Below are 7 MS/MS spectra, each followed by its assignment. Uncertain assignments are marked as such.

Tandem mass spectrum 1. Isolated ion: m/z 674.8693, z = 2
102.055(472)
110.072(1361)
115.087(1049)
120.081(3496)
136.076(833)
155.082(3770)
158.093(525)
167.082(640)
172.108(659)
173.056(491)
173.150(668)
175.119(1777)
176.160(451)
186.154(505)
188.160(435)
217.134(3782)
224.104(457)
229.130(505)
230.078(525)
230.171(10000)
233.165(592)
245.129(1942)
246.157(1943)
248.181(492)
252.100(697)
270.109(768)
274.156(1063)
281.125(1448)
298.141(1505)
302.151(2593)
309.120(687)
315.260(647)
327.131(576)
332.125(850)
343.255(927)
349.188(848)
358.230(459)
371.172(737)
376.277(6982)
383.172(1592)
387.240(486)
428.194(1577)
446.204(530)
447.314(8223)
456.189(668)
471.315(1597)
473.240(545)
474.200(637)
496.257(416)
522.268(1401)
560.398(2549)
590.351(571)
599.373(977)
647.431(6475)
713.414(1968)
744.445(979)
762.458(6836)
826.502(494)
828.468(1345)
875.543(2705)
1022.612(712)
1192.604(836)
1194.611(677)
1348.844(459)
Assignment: GDGPFLDSLAK[TMT6plex], 99%
Intensity explained: 64%
Bond coverage: 9 of 10
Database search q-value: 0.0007
From protein: Arpin (ARPIN, Q7Z6K5)
Protein positions: 164-174
Peak annotations: 230.171 = tag ion | 447.314 = y2 | 376.277 = y1 | 762.458 = y5 | 647.431 = y4 | 217.134 = int. PF-CO | 155.082 = int. GP | 120.081 = immonium F | 875.543 = y6 | 302.151 = int. GPF | 560.398 = y3 | 245.129 = int. PF | 744.445 = y5-H2O | 270.109 = int. DGP | 1022.612 = y7 | 309.120 = b4-H2O | 456.189 = b5-H2O | 474.200 = b5 | 327.131 = b4 | 473.240 = int. PFLD | 446.204 = a5 | 230.078 = b3 | 173.056 = b2

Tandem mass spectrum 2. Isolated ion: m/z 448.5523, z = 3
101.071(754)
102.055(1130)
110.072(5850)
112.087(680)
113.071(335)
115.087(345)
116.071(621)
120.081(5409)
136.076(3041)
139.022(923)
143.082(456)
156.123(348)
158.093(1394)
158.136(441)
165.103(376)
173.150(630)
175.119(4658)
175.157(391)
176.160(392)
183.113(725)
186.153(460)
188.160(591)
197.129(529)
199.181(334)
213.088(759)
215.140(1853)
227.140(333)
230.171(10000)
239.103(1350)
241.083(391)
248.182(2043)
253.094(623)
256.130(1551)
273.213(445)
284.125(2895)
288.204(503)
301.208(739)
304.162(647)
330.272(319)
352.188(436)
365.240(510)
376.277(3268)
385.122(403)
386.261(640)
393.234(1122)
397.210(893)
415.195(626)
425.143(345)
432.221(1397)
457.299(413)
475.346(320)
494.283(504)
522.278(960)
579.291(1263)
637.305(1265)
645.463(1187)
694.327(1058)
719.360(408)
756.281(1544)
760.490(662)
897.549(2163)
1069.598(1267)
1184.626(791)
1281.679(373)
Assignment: [TMT6plex]-YEN[Deamidated]GAFQER, 99%
Intensity explained: 46%
Bond coverage: 8 of 8
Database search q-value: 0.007
From protein: Thymidylate kinase (DTYMK, P23919)
Protein positions: 151-159
Peak annotations: 230.171 = tag ion | 120.081 = immonium F | 175.119 = y1 | 136.076 = immonium Y | 432.221 = y3 | 158.093 = y1-NH3 | 637.305 = b3 | 579.291 = y4 | 102.055 = immonium E | 393.234 = b1 | 694.327 = b4 | 522.278 = b2 | 101.071 = immonium Q | 112.087 = immonium R-NH3 | 304.162 = y2 | 415.195 = y3-NH3 | 365.240 = a1 | 494.283 = a2

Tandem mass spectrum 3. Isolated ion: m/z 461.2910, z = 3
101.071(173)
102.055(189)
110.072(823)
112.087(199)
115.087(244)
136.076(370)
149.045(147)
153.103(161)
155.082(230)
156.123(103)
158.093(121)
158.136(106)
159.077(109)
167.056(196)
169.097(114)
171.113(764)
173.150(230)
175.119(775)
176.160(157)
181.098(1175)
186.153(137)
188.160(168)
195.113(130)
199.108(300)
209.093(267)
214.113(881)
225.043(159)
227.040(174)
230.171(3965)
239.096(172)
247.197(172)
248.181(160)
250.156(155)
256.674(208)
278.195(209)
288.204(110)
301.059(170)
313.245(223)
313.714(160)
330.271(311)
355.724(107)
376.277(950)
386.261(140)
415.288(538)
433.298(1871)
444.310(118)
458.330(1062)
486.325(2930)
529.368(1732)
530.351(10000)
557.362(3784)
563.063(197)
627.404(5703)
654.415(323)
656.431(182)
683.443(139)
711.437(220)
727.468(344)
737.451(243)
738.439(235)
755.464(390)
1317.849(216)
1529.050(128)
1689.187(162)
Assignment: K[TMT6plex]GAAPTPPGK[TMT6plex], 70%; or [TMT6plex]-KGAAPTPPGK[TMT6plex], 25%
From protein: Treacle protein (TCOF1, Q13428)
Protein positions: 909-918
Peak annotations (top candidate): 530.351 = y3 | 627.404 = y4 | 230.171 = tag ion | 557.362 = b4 | 486.325 = b3 | 433.298 = y2 | 529.368 = a4 | 181.098 = int. PT-H2O | 458.330 = a3 | 376.277 = y1 | 171.113 = int. PT-CO | 415.288 = b2 | 755.464 = b6 | 727.468 = a6 | 654.415 = b5 | 330.271 = a1 | 199.108 = int. PT | 737.451 = b6-H2O | 738.439 = b6-NH3 | 155.082 = int. PG | 195.113 = int. PP | 169.097 = int. AP | 355.724 = y5-H2O 2+

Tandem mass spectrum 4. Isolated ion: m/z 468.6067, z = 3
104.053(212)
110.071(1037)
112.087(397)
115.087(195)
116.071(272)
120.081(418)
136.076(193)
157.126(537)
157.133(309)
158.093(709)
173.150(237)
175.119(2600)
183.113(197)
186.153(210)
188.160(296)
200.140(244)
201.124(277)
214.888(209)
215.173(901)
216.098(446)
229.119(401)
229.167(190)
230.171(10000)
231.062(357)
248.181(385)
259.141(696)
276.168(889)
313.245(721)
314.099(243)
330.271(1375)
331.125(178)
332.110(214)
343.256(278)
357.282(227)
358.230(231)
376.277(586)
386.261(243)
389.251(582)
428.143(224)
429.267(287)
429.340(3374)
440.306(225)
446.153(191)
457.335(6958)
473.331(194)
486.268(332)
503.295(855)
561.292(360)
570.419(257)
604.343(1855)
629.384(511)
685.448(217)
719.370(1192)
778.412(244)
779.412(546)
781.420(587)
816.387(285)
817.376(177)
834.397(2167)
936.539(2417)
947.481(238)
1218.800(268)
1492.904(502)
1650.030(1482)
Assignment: K[TMT6plex]VIDDTNITR, 90%; or [TMT6plex]-KVIDDTNITR, 10%
Intensity explained: 70%
Bond coverage: 8 of 9
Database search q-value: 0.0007
From protein: Keratin, type I cytoskeletal 18 (KRT18, P05783)
Protein positions: 187-196
Peak annotations (top candidate): 230.171 = tag ion | 457.335 = b2 | 429.340 = a2 | 175.119 = y1 | 834.397 = y7 | 604.343 = y5 | 330.271 = a1 | 719.370 = y6 | 276.168 = y2 | 503.295 = y4 | 158.093 = y1-NH3 | 259.141 = y2-NH3 | 389.251 = y3 | 216.098 = int. TN | 229.119 = int. ID | 112.087 = immonium R-NH3 | 231.062 = int. DD | 486.268 = y4-NH3 | 816.387 = y7-H2O | 201.124 = int. ID-CO | 570.419 = b3 | 314.099 = int. DDT-H2O | 947.481 = y8 | 440.306 = b2-NH3 | 685.448 = b4 | 332.110 = int. DDT | 446.153 = int. DDTN | 331.125 = int. DTN | 817.376 = y7-NH3

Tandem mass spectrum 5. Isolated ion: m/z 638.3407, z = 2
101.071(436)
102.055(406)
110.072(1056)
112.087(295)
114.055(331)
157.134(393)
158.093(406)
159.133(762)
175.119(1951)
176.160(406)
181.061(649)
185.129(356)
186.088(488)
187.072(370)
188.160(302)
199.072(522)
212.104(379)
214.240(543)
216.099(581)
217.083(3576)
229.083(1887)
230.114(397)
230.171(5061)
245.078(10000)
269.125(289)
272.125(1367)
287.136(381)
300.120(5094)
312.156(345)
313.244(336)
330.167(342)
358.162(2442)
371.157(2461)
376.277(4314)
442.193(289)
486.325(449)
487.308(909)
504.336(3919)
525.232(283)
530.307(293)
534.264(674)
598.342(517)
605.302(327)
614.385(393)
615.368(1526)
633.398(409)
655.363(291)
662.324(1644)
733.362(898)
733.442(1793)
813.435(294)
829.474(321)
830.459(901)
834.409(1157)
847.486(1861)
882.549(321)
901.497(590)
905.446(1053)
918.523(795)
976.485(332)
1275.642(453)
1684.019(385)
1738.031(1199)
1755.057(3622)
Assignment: DELANTQQK[TMT6plex], 99%
Intensity explained: 57%
Bond coverage: 6 of 8
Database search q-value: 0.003
From protein: Kinesin light chain 1 (KLC1, Q07866)
Protein positions: 122-130
Peak annotations: 245.078 = b2 | 230.171 = tag ion | 376.277 = y1 | 504.336 = y2 | 217.083 = a2 | 358.162 = b3 | 847.486 = y5 | 733.442 = y4 | 615.368 = y3-NH3 | 487.308 = y2-NH3 | 830.459 = y5-NH3 | 918.523 = y6 | 901.497 = y6-NH3 | 216.099 = int. NT | 186.088 = int. AN | 486.325 = y2-H2O | 101.071 = immonium Q | 102.055 = immonium E | 158.093 = int. AN-CO | 230.114 = int. TQ | 614.385 = y3-H2O | 157.134 = int. LA-CO | 287.136 = int. ANT | 212.104 = int. TQ-H2O | 185.129 = int. LA | 330.167 = a3 | 829.474 = y5-H2O | 269.125 = int. ANT-H2O | 525.232 = b5-H2O

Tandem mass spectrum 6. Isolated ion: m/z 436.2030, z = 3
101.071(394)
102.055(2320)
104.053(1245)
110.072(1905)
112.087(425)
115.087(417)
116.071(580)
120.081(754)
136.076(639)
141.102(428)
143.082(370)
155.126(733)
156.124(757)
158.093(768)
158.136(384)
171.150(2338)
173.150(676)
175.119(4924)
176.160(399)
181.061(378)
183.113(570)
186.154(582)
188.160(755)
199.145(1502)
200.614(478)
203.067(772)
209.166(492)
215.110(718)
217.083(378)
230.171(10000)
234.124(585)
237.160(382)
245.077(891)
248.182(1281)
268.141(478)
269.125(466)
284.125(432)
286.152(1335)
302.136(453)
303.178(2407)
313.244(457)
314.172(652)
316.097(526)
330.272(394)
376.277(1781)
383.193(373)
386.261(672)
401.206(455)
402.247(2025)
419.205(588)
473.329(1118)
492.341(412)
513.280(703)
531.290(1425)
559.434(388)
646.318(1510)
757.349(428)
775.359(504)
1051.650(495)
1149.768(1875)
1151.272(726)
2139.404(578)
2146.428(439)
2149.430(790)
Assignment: VVDSMEDEVQR, 99%
Intensity explained: 41%
Bond coverage: 9 of 10
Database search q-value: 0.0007
From protein: Phenylalanine--tRNA ligase alpha subunit (FARSA, Q9Y285)
Protein positions: 128-138
Peak annotations: 175.119 = y1 | 303.178 = y2 | 171.150 = a2 | 102.055 = immonium E | 402.247 = y3 | 646.318 = y5 | 199.145 = b2 | 531.290 = y4 | 286.152 = y2-NH3 | 104.053 = immonium M | 158.093 = y1-NH3 | 513.280 = y4-H2O | 314.172 = b3 | 775.359 = y6 | 401.206 = b4 | 302.136 = int. VDS | 284.125 = int. VDS-H2O | 757.349 = y6-H2O | 112.087 = immonium R-NH3 | 101.071 = immonium Q | 383.193 = b4-H2O

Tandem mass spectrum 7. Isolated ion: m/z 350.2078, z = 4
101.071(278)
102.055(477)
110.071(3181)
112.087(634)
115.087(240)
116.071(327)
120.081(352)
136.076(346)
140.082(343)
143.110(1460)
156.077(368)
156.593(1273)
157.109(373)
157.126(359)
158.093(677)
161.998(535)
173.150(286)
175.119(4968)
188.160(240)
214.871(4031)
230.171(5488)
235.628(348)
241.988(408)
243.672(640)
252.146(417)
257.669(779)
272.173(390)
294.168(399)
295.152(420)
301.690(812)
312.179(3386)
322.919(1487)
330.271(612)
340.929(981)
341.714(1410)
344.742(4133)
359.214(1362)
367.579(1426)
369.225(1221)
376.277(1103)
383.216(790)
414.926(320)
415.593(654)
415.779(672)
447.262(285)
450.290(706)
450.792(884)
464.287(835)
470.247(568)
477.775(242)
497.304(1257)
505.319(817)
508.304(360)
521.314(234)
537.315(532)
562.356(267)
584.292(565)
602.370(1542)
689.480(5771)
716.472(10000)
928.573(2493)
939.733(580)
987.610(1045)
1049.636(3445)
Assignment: [TMT6plex]-EK[TMT6plex]PNSAHR picked at isotope +1, 99%
Intensity explained: 43%
Bond coverage: 7 of 7
From protein: Protein diaphanous homolog 1 (DIAPH1, O60610)
Protein positions: 62-69
Peak annotations: 716.472 = b2 | 230.171 = tag ion | 175.119 = y1 | 312.179 = y2 | 110.071 = immonium H | 359.214 = b1 | 156.593 = y2 2+ | 464.287 = b4 2+ | 383.216 = y3 | 158.093 = y1-NH3 | 112.087 = immonium R-NH3 | 470.247 = y4 | 584.292 = y5 | 102.055 = immonium E | 295.152 = y2-NH3 | 294.168 = y2-H2O | 157.109 = y1-H2O | 235.628 = y4 2+

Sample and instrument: Sample organism: Homo sapiens. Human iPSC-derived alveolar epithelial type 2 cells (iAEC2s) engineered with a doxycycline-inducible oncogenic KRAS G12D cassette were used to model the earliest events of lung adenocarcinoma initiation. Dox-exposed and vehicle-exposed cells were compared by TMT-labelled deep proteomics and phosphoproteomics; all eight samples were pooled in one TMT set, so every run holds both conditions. Proteolysis was carried out with trypsin. Run on Q Exactive HF-X. The software merged each recognised isotope cluster into one peak at charge 1.